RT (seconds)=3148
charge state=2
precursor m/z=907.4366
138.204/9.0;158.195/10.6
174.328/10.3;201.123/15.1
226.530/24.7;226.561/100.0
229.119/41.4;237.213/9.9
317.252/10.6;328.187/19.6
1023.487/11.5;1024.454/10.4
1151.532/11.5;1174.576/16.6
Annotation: y9 at 1023.49; y11 at 1151.53; b2 at 229.12; b3 at 328.19; y12-CH4SO at 1174.58; a2 at 201.12
Best match: DIVFTSGATESNNM(ox)AIK [probable, 90%]
Formula: C76H124N20O29S
Calculated monoisotopic mass: 1812.8564 Da
Precursor error: +1.2 ppm
Share of listed intensity explained: 38%
Bond coverage: 4 of 16
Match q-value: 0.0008
Neutral mass: 1812.859 Da
Residues whose order the peaks leave open: D1-I2, F4-S6, G7-A8, T9-K17

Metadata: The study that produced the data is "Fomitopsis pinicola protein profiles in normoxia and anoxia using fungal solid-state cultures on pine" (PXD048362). Sample origin: Fomitopsis pinicola. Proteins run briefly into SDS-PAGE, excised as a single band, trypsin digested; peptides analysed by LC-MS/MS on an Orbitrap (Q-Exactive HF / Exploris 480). Digestion protease: trypsin. Run on Orbitrap Exploris 480.